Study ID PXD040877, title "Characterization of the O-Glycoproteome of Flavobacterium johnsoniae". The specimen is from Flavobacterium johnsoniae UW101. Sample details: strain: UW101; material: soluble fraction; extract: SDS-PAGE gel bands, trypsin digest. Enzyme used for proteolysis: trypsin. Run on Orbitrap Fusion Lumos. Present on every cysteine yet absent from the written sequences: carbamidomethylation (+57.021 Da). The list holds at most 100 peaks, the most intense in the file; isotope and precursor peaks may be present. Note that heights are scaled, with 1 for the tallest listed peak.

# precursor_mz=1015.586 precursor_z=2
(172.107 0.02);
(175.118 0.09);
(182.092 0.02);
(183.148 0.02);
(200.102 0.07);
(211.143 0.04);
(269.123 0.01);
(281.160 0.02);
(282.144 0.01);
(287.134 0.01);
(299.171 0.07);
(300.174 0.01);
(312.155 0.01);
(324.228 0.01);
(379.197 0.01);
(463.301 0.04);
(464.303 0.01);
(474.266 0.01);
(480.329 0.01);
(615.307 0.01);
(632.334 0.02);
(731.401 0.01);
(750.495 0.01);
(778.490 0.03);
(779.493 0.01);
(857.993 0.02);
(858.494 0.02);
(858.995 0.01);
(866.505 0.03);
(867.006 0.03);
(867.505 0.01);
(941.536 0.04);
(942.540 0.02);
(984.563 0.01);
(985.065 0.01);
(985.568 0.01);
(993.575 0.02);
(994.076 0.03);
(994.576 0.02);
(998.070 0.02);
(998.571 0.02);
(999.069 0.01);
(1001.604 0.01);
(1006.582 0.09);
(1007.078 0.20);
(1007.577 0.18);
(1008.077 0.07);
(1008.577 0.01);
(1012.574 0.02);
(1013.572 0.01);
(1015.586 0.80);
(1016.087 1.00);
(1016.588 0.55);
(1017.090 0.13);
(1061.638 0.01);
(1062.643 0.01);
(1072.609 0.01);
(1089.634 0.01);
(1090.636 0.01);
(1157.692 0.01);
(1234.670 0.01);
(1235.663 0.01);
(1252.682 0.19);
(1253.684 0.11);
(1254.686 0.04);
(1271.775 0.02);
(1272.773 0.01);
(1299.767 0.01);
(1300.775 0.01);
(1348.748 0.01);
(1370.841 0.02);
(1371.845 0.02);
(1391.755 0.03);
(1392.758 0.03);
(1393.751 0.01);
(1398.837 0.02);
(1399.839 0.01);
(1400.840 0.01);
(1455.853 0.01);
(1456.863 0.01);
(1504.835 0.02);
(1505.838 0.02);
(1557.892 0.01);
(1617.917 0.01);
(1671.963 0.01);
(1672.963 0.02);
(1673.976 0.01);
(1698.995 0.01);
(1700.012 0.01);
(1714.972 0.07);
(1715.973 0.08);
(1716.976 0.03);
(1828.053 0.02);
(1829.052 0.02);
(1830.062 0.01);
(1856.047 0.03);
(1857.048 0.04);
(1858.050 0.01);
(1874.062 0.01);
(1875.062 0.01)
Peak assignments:
175.118: y1
474.266: y4
632.334: y6
731.401: y7
941.536: y9
1012.574: y10
1252.682: y12
866.505: y16^2+
200.102: b2
299.171: b3
778.490: b7
1089.634: b10
1299.767: b12
1398.837: b13
1455.853: b14
1856.047: b18
287.134: y2-NH3
615.307: y6-NH3
1234.670: y12-H2O
1235.663: y12-NH3
1391.755: y13-NH3
1504.835: y14-NH3
1617.917: y15-NH3
1714.972: y16-NH3
857.993: y16-NH3^2+
182.092: b2-H2O
281.160: b3-H2O
282.144: b3-NH3
379.197: b4-NH3
1072.609: b10-NH3
172.107: a2
750.495: a7
1061.638: a10
1271.775: a12
1370.841: a13
1828.053: a18
1006.582: p-H2O^2+
1007.078: p-NH3^2+
1015.586: p^2+
183.148: internal PL-CO
211.143: internal PL
312.155: internal PE(+14.02)A
324.228: internal PLI
480.329: internal PLIR
300.174: b3 iso1
779.493: b7 iso1
858.494: y16-NH3^2+ iso1
858.995: y16-NH3^2+ iso2
867.006: y16^2+ iso1
867.505: y16^2+ iso2
942.540: y9 iso1
1007.577: p-NH3^2+ iso1
1008.077: p-NH3^2+ iso2
1008.577: p-NH3^2+ iso3
1013.572: y10 iso1
1016.087: p^2+ iso1
1016.588: p^2+ iso2
1017.090: p^2+ iso3
1062.643: a10 iso1
1090.636: b10 iso1
1253.684: y12 iso1
1254.686: y12 iso2
1272.773: a12 iso1
1300.775: b12 iso1
1371.845: a13 iso1
1392.758: y13-NH3 iso1
1393.751: y13-NH3 iso2
1399.839: b13 iso1
1400.840: b13 iso2
1456.863: b14 iso1
1505.838: y14-NH3 iso1
1715.973: y16-NH3 iso1
1716.976: y16-NH3 iso2
1829.052: a18 iso1
1830.062: a18 iso2
1857.048: b18 iso1
1858.050: b18 iso2
Proposed peptide: QAVPLIRPE(+14.02)APIVGTGLER (prob. 90%)
Elemental formula: C91H156N26O26
Matched intensity: 94%
Bond coverage: 10 of 18
Source protein: DNA-directed RNA polymerase subunit beta (rpoB, A5FIJ3)
Taxon: Flavobacterium johnsoniae
Neutral mass: 2029.157 Da
Stretches of unproven order: Q1-A2, P4-R7, P8-E9, P11-I12, G16-E18